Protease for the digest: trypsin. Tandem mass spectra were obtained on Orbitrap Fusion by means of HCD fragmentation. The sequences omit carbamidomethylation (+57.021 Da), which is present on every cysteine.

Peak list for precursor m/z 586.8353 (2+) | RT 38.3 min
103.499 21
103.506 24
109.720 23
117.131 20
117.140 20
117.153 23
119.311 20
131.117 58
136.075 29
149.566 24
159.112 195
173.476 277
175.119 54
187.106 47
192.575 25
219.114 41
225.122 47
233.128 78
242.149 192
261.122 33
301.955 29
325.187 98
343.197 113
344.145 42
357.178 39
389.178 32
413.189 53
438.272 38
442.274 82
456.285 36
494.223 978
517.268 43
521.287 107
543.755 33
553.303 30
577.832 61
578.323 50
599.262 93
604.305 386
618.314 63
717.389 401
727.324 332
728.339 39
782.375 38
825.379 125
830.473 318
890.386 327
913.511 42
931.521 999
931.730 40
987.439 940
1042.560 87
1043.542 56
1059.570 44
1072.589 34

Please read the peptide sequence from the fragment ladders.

In neutral form, the 2+ precursor at m/z 586.8353 has a mass of 1171.656 Da.

y series from the C-terminal end, starting value H2O + H+ (19.018):
y1 175.119: +156.101 = R
y? 517.268: +342.149 = an unassigned stretch
y? 604.305: +87.037 = S
y? 717.389: +113.084 = L/I
y? 830.473: +113.084 = L/I
y? 931.521: +101.048 = T
y? 1059.570: +128.049 = Q
End of the y ladder to MH+: 113.09 = L/I

Reading from the N-terminal end, the b series starts at a proton (1.007):
b2 242.149: +241.142 = a gap, perhaps L/I + Q
b3 343.197: +101.048 = T
b4 456.285: +113.088 = L/I

The steps fix LQTLLS<gap 342.149>R, where a mass stands for residues that they leave open. I and L are not distinguished.

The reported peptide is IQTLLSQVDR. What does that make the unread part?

QVD weighs 342.154, for the gap of 342.149.
Total: 1171.656 Da calculated, 1171.656 Da from the precursor.

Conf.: very high, 99%
Peak annotations: 175.12 = y1, 517.27 = y4, 604.31 = y5, 717.39 = y6, 830.47 = y7, 931.52 = y8, 1059.57 = y9, 242.15 = b2, 343.20 = b3, 456.29 = b4, 913.51 = y8-H2O, 1042.56 = y9-NH3, 521.29 = y9-H2O++, 225.12 = b2-NH3, 325.19 = b3-H2O, 438.27 = b4-H2O, 577.83 = prec-H2O++, 578.32 = prec-NH3++